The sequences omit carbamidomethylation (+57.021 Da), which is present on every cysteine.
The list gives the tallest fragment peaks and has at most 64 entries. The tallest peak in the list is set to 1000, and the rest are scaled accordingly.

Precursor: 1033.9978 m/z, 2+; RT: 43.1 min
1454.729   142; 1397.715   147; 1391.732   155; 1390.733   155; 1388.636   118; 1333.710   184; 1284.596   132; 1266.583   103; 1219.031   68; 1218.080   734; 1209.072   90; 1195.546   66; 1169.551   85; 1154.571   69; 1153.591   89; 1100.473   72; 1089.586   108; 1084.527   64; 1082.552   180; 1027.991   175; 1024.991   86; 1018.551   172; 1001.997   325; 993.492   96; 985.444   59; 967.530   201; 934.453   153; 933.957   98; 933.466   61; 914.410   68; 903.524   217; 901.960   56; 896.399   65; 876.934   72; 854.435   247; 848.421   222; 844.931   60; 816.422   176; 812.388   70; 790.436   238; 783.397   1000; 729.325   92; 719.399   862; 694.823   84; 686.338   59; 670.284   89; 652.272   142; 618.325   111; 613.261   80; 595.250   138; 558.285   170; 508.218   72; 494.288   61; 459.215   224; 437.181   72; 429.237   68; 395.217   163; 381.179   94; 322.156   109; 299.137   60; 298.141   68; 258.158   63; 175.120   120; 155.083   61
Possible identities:
* AEGGGPGSGPFADLAPGAVHM(+15.99)R [almost certain]
Modifications: oxidation on M21; Calculated mass: 2065.9640 Da; Mass error: +8.3 ppm; Taxon: Homo sapiens; Stretches of unproven order: A1-E2, P6-S8, P10-F11, G17-A18
Matched peaks:
175.12,y1
322.16,y2
459.22,y3
558.29,y4
686.34,y6
783.40,y7
854.44,y8
1082.55,y10
1153.59,y11
1397.72,y13
1454.73,y14
848.42,y17++
876.93,y18++
933.96,y20++
613.26,b8
670.28,b9
914.41,b11
985.44,b12
1100.47,b13
1284.60,b15
258.16,y2-CH4SO
395.22,y3-CH4SO
494.29,y4-CH4SO
719.40,y7-CH4SO
790.44,y8-CH4SO
903.52,y9-CH4SO
1018.55,y10-CH4SO
1089.59,y11-CH4SO
1333.71,y13-CH4SO
1390.73,y14-CH4SO
816.42,y17-CH4SO++
844.93,y18-CH4SO++
901.96,y20-CH4SO++
508.22,b7-H2O
595.25,b8-H2O
652.27,b9-H2O
896.40,b11-H2O
1195.55,b14-H2O
1266.58,b15-H2O
1002.00,prec-CH4SO++
1024.99,prec-H2O++
155.08,int(GP)
299.14,int(GPGS)
934.45,y20++ M+1
1391.73,y14-CH4SO M+1

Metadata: In terms of species, the sample is from Homo sapiens. Dissociation method: HCD.